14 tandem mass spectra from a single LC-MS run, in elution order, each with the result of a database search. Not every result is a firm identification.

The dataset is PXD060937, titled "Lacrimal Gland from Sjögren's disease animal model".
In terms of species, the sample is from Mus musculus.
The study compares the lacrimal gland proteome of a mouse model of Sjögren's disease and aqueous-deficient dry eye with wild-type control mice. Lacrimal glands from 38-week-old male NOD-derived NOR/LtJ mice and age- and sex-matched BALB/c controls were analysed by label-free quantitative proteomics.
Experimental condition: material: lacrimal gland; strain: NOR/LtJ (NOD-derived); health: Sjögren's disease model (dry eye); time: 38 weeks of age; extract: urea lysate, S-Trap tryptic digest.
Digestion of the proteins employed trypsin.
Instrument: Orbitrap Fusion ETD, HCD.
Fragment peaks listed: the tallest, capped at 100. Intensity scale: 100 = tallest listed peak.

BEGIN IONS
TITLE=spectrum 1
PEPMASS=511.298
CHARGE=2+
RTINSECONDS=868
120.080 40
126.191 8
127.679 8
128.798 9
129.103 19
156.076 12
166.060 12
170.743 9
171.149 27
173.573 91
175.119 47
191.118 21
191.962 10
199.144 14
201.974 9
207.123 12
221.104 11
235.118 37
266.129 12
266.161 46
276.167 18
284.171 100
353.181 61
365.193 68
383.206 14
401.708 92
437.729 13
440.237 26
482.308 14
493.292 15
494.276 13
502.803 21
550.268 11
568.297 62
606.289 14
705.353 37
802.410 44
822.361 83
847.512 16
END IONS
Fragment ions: no assignments
Best match: not identified

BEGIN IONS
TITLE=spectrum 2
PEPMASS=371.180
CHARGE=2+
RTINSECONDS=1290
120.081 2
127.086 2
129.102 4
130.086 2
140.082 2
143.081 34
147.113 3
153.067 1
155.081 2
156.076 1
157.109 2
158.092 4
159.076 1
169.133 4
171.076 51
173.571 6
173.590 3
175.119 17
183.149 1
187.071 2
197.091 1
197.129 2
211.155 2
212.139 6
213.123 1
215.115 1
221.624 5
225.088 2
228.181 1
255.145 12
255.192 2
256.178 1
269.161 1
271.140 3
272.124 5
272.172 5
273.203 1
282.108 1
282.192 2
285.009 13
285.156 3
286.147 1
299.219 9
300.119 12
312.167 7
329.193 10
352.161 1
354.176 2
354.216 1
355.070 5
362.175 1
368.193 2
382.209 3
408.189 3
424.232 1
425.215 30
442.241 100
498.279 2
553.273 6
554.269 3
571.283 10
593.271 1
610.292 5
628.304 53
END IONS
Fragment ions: y1-H2O (157.109) | y1-NH3 (158.092) | a2 (159.076) | y1 (175.119) | b2 (187.071) | y2-NH3 (255.145) | y2 (272.172) | y3-NH3 (312.167) | y3 (329.193) | parent-H2O++ (362.175)
Best match: EGEPGPR 35%

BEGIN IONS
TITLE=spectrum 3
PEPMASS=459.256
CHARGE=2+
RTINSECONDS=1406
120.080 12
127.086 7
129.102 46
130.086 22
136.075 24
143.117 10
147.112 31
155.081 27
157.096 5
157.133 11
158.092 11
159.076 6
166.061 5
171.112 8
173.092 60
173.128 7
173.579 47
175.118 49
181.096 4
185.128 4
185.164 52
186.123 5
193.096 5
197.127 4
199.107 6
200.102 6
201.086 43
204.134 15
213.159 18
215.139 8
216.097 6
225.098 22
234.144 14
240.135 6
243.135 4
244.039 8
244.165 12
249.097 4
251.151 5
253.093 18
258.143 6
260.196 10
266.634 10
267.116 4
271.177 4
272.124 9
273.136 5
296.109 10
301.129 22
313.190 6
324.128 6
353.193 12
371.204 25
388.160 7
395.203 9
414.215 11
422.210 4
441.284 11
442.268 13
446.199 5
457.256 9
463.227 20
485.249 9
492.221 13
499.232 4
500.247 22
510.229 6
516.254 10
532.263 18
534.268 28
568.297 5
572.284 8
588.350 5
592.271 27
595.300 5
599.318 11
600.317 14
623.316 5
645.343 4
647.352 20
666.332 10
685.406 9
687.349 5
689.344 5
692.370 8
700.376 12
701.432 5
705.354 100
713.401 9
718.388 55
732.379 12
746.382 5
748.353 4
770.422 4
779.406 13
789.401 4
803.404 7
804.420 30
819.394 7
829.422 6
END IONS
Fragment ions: y1-NH3 (158.092) | y1 (175.118) | a2 (185.164) | b2 (213.159) | y4-NH3 (446.199) | y4 (463.227) | y5 (592.271) | y6-H2O (687.349) | y6 (705.354) | y7 (804.420)
Best match: IVLENSSR 90%

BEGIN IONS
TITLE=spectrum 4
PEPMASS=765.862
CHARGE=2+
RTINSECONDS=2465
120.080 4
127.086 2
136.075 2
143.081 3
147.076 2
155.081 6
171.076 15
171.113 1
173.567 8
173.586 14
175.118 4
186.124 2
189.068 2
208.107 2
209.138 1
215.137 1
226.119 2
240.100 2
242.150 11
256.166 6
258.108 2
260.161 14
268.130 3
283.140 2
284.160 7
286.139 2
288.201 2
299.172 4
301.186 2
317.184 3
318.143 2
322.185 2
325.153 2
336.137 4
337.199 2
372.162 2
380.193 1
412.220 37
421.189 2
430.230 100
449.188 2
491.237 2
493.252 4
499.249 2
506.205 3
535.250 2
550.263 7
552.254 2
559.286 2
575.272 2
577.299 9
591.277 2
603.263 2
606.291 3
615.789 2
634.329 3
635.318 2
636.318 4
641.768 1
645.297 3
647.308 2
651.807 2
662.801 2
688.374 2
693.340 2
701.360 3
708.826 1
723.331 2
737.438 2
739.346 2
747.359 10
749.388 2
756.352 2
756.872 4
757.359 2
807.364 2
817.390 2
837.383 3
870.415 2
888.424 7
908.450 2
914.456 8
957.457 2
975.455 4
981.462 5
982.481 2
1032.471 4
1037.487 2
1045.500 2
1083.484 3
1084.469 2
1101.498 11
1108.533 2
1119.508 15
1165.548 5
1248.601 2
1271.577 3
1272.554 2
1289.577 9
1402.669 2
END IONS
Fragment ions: no assignments
Best match: unassigned

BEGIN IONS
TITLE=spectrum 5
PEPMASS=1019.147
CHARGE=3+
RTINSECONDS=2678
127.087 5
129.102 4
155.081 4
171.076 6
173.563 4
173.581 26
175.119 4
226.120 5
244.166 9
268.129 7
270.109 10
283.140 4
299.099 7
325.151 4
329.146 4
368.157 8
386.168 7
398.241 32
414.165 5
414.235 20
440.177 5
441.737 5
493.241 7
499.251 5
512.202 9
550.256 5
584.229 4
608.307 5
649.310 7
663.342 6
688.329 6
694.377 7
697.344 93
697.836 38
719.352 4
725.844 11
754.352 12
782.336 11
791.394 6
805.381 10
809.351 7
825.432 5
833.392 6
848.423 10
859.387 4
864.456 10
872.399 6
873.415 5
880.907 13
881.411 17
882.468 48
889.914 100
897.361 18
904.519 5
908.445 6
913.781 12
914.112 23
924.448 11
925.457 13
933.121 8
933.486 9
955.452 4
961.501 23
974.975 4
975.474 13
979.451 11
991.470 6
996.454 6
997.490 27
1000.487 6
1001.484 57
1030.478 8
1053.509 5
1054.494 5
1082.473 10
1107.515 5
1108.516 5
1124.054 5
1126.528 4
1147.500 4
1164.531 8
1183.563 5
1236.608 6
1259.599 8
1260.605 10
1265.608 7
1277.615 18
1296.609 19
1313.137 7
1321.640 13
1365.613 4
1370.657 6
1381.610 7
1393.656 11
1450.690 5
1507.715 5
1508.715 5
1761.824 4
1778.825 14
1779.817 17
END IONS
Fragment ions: no assignments
Best match: not identified

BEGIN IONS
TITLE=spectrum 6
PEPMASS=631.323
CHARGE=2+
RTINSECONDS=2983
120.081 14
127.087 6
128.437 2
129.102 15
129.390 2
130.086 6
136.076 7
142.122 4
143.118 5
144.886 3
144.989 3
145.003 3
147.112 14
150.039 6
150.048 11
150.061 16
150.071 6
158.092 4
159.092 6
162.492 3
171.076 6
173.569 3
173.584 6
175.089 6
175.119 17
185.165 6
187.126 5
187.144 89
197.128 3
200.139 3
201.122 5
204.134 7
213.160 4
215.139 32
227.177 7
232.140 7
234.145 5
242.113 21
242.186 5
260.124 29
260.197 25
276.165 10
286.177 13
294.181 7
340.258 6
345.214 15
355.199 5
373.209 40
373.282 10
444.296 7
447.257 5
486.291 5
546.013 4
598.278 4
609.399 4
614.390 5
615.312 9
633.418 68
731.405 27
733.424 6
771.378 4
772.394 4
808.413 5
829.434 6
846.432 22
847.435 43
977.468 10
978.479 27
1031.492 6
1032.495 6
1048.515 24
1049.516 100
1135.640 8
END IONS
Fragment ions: no assignments
Best match: no reliable match

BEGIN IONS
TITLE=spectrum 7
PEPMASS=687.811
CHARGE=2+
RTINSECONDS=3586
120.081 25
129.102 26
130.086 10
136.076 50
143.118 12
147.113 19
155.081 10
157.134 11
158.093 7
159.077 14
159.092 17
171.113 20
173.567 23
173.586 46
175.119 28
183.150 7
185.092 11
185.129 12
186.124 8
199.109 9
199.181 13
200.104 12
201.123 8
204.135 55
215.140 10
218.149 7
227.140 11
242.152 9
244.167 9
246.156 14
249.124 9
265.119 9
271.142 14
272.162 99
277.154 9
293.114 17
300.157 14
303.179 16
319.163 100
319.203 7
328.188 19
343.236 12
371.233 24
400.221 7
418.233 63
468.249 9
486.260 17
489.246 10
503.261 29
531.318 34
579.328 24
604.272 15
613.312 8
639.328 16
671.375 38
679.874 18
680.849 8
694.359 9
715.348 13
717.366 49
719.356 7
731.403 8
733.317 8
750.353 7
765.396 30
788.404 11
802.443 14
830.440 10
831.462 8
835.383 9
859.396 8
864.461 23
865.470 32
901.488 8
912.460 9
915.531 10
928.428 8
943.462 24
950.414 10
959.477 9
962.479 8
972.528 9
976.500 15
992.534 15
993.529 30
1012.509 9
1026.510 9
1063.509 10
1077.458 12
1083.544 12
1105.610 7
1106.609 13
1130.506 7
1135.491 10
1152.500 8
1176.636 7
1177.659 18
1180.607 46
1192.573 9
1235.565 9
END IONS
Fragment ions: no assignments
Best match: no peptide assigned

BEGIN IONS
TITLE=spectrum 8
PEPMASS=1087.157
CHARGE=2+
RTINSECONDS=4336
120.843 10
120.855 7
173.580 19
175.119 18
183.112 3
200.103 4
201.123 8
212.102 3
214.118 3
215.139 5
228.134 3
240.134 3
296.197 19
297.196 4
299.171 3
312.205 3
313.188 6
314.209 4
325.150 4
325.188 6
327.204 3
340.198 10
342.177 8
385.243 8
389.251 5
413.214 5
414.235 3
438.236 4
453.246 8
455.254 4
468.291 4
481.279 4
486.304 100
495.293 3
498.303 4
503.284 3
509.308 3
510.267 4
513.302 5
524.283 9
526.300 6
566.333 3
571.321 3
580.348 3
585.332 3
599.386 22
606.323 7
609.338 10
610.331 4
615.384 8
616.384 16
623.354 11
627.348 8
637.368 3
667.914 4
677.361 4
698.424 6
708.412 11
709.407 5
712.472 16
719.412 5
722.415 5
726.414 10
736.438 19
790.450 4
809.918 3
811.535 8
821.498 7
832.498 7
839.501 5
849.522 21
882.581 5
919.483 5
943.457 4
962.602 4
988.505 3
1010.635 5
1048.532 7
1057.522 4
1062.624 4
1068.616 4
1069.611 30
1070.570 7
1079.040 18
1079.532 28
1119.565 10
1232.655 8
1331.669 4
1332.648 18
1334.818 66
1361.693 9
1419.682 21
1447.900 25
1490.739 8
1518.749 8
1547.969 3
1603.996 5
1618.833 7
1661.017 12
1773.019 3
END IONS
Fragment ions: no assignments
Best match: not identified
A peptide near this m/z would explain some peaks: QADLEKEELAEELASSLSGR (2+, m/z 1088.04): y1 (175.119) | b2 (200.103) | y6 (606.323) | y7 (677.361) | y9 (919.483) | y10 (1048.532) | y11 (1119.565) | y12 (1232.655) | y13 (1361.693) | y14 (1490.739) | y15 (1618.833)

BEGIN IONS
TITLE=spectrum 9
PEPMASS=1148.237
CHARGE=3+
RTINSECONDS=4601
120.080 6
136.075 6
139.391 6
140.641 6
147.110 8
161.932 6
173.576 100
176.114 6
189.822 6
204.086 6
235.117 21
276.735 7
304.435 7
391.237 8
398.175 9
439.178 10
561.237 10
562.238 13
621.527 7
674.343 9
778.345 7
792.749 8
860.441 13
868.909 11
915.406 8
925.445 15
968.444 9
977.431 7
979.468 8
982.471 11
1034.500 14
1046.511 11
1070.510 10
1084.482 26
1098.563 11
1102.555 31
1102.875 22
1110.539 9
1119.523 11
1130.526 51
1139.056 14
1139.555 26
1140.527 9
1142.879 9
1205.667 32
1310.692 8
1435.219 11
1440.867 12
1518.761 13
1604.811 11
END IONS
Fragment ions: no assignments
Best match: no reliable match

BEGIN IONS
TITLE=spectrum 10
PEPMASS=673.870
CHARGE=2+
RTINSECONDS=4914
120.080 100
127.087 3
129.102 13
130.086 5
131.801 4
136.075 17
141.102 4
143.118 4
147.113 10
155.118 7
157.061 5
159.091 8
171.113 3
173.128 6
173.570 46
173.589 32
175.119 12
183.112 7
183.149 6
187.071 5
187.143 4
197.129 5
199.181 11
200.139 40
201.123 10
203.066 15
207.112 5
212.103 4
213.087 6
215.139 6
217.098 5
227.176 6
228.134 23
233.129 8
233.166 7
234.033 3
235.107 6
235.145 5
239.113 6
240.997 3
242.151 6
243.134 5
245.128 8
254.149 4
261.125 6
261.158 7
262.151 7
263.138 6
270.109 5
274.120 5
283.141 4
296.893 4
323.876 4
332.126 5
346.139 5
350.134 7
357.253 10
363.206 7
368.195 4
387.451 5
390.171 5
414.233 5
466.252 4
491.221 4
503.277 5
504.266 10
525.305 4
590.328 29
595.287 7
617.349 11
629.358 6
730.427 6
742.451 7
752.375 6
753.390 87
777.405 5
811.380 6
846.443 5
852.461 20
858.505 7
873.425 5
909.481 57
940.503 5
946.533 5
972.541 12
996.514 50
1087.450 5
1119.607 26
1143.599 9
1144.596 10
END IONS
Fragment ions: imm. F (120.080) | y1-H2O (129.102) | y1-NH3 (130.086) | y1 (147.113) | a2 (200.139) | b2 (228.134) | y4 (504.266) | y5 (617.349) | y6 (730.427) | y7 (858.505) | y8 (972.541) | y9 (1119.607)
Best match: NIFNQIIEEVK 95%

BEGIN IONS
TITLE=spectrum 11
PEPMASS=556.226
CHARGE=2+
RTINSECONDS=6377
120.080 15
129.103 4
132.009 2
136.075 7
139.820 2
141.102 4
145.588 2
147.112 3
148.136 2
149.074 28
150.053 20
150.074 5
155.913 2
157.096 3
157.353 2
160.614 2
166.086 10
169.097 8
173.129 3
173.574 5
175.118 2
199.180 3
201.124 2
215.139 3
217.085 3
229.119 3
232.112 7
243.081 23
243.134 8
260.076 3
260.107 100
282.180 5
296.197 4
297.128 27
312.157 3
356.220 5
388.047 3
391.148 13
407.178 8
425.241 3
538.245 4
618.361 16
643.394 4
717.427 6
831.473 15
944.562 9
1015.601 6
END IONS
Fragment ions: no assignments
Best match: no reliable match

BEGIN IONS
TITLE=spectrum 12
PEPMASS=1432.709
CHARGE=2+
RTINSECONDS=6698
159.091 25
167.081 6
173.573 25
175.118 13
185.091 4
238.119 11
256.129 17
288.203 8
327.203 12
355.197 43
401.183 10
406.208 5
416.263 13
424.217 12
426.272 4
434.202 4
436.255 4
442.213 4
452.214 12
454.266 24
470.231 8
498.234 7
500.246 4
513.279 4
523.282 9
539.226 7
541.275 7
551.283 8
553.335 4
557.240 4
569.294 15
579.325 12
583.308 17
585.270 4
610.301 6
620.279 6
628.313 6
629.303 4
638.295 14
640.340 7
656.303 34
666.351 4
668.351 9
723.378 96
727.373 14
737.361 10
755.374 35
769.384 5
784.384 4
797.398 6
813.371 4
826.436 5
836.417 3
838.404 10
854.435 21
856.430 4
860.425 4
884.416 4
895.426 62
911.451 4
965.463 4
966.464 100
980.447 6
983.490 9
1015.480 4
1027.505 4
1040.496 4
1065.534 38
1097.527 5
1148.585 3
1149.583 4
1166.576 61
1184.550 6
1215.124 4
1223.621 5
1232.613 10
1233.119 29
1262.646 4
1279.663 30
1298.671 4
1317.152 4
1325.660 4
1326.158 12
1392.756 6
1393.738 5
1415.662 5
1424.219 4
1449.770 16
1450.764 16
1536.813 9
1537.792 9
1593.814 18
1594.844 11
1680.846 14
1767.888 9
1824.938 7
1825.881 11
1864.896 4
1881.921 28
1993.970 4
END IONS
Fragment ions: no assignments
Best match: no confident match

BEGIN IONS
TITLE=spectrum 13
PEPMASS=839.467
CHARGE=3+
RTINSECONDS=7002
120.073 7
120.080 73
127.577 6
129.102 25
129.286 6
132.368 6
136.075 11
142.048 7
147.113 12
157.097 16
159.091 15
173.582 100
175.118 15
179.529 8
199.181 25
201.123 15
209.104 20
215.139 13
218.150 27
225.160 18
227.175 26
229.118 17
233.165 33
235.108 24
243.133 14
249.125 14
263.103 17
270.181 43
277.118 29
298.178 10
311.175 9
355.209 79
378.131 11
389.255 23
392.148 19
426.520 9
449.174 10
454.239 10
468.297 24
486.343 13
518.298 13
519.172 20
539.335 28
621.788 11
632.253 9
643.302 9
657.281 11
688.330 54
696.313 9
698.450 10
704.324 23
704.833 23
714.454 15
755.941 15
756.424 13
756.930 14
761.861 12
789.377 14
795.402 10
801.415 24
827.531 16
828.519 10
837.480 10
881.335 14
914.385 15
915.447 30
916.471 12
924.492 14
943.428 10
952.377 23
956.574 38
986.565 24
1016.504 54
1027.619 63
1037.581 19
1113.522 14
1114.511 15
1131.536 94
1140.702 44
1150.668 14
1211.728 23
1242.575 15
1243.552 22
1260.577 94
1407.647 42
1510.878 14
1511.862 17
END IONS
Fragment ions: no assignments
Best match: none found

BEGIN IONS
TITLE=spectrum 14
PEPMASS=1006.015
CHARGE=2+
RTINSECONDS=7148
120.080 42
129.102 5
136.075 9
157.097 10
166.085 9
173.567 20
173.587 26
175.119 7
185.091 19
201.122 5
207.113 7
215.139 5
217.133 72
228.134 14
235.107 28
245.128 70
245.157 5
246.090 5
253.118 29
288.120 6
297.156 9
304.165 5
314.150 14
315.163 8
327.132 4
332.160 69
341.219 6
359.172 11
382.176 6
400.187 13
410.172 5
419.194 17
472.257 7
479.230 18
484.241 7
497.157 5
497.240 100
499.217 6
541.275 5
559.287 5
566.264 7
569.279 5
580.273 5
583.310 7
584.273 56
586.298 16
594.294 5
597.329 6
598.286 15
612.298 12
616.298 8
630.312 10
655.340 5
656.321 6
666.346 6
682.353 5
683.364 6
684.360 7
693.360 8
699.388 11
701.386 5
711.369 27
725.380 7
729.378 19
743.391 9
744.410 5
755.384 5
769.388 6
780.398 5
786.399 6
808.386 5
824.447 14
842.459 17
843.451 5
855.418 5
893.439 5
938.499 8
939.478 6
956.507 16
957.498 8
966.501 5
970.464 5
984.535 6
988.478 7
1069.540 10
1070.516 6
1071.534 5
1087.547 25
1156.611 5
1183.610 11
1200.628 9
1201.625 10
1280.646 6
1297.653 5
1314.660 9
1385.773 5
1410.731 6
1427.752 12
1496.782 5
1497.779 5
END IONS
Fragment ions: no assignments
Best match: unknown